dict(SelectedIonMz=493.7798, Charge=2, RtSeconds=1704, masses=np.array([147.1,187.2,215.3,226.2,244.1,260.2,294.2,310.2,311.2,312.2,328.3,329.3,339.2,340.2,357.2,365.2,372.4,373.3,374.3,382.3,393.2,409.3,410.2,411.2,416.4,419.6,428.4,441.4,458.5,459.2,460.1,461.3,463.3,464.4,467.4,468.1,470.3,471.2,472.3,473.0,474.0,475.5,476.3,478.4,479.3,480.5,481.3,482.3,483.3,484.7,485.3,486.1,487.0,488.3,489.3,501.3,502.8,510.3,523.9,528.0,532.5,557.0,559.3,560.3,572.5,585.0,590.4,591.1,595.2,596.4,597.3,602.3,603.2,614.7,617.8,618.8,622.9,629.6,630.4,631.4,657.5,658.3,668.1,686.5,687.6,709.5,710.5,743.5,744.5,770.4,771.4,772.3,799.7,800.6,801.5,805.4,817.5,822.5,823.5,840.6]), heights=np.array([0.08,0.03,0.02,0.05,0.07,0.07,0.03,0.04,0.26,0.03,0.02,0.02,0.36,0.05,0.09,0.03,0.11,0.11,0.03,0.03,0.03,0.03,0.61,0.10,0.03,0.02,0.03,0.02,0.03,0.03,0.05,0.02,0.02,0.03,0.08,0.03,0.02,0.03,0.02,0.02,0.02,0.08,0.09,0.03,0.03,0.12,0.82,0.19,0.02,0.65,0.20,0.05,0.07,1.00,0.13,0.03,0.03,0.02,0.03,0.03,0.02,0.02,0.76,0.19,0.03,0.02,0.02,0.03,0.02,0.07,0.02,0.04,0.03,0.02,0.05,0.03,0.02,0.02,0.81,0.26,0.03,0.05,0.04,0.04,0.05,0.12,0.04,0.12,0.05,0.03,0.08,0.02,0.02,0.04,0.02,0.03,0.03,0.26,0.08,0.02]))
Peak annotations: 147.1 = y1 | 260.2 = y2 | 373.3 = y3 | 488.3 = y4 | 559.3 = y5 | 630.4 = y6 | 743.5 = y7 | 372.4 = y7++ | 244.1 = b2 | 357.2 = b3 | 470.3 = y4-H2O | 226.2 = b2-H2O | 339.2 = b3-H2O | 410.2 = b4-H2O | 481.3 = b5-H2O | 596.4 = b6-H2O | 709.5 = b7-H2O | 822.5 = b8-H2O | 484.7 = precursor-H2O++ | 374.3 = y3 isotope | 489.3 = y4 isotope | 560.3 = y5 isotope | 631.4 = y6 isotope | 710.5 = b7-H2O isotope | 744.5 = y7 isotope
Rank 1: ENIAADLLK
How sure: very high
Theoretical neutral mass: 985.5444 Da
Mass error: +0.6 ppm
Share of listed intensity explained: 69%
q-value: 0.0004

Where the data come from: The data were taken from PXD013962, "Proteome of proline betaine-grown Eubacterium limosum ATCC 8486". The sample derives from Eubacterium limosum. Anaerobic cultures harvested at OD600 0.45; cryogrinding, RIPA and urea/thiourea lysis, TCA precipitation, trypsin digestion; 2D LC (high-pH C18, 8 fractions, then low-pH C18) on Orbitrap Fusion with CID/ETD ion-trap MS2. Conditions of this sample: strain: ATCC 8486; material: cells; medium: defined medium with 50 mM proline betaine; treatment: growth substrate proline betaine. Proteolysis: trypsin. Instrument of acquisition: Orbitrap Fusion. The fragment scans are low resolution (about ±0.5 m/z).